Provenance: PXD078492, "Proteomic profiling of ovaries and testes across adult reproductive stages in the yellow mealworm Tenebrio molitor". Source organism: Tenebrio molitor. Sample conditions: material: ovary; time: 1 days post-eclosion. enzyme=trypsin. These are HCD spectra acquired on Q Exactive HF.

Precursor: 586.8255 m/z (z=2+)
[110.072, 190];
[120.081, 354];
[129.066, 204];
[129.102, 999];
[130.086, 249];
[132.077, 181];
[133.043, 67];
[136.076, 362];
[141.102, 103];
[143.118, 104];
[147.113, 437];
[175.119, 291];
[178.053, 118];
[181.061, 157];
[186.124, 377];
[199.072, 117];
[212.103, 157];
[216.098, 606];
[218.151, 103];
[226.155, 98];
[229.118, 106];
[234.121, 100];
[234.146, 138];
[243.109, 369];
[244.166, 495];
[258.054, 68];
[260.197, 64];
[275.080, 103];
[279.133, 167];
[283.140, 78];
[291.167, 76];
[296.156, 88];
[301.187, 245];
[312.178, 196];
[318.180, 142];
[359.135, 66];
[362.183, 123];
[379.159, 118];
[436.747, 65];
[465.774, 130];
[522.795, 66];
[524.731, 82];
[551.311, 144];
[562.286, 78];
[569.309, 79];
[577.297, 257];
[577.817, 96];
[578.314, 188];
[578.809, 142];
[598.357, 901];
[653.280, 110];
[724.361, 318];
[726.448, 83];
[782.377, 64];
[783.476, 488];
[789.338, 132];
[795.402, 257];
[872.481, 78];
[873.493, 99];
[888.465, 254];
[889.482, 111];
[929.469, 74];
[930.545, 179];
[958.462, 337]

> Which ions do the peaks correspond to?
[(147.113, "y1"), (244.166, "y2"), (301.187, "y3"), (598.357, "y6"), (726.448, "y7"), (783.476, "y8"), (930.545, "y9"), (465.774, "y9^2"), (522.795, "y10^2"), (551.311, "y11^2"), (129.066, "b2"), (243.109, "b3"), (129.102, "y1-H2O"), (130.086, "y1-NH3"), (226.155, "y2-H2O"), (291.167, "y6-NH3^2"), (577.817, "prec-H2O^2"), (578.314, "prec-NH3^2"), (120.081, "immonium F")]

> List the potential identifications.
AGNFGKPSIGPK - 99%

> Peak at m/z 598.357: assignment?
The identity of the m/z 598.357 peak is y6: the last 6 residues (PSIGPK), charge 1+.